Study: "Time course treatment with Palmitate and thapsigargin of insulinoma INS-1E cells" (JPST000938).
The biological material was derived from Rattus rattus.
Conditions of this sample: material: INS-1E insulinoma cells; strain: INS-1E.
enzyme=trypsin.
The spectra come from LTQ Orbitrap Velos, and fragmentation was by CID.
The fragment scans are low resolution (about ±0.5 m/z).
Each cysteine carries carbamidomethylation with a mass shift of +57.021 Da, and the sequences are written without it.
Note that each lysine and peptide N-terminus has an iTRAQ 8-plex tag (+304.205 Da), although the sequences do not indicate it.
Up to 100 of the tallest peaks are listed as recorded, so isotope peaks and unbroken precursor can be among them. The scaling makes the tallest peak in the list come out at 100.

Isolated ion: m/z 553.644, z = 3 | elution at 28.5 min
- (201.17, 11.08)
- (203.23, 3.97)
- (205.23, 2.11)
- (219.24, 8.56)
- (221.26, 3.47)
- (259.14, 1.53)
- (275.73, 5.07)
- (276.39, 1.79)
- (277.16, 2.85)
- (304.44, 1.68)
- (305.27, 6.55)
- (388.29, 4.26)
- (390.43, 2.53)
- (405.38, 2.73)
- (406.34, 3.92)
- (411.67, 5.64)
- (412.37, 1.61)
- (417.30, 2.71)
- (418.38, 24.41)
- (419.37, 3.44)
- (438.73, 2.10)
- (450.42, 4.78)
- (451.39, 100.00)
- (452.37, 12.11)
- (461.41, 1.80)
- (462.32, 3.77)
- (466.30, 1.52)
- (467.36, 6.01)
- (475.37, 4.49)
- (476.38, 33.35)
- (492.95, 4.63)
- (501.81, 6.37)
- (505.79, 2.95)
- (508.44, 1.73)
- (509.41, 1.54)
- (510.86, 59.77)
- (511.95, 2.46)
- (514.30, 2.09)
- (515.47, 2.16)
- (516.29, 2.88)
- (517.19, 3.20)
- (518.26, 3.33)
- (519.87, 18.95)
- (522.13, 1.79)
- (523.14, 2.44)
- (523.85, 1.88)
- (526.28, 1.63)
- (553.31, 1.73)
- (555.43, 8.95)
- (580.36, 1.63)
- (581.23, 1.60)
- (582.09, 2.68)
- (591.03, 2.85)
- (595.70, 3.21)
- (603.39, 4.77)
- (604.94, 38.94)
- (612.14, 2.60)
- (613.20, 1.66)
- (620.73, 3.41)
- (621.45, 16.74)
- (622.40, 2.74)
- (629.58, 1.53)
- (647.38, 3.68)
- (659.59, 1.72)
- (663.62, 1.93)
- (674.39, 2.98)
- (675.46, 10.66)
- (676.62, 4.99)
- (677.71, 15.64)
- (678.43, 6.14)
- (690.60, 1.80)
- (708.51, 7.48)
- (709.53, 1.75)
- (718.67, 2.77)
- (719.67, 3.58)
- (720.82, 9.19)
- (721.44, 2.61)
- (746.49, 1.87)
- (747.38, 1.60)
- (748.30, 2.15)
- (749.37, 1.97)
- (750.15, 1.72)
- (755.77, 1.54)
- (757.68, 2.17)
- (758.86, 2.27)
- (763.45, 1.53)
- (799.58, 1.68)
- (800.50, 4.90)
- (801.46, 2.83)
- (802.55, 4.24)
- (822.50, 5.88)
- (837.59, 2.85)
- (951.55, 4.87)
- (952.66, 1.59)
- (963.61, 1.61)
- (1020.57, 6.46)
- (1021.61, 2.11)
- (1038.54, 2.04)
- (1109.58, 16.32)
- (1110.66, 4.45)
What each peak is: y_1 +K at 451.39, y_3 +AV at 621.45, y_4 +S at 708.51, y_5 +E at 837.59, y_6(2+) +M(ox) at 492.95, b_1 +L at 418.38, b_3 +QE at 675.46, b_4 +M(ox) at 822.50, b_5 +E at 951.55, b_5(2+) at 476.38, b_6 +S at 1038.54, b_6(2+) at 519.87, b_7 +A at 1109.58, b_8(2+) +V at 604.94, b_6-H2O at 1020.57, b_6-H2O(2+) at 510.86, a_1 at 390.43, y_1 M+1 at 452.37, y_3 M+1 at 622.40, b_3 M+1 at 676.62, y_4 M+1 at 709.53, b_5 M+1 at 952.66, b_6-H2O M+1 at 1021.61, b_7 M+1 at 1110.66
Candidate: LQEM(ox)ESAVK 0.99
Formula: C57[13C]14H123N17[15N]2O23S | Backbone bonds with an ion: 7 of 8 | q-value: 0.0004 | Protein match: Myosin-9 (Myh9, Q62812) | Precursor neutral mass: 1657.910 Da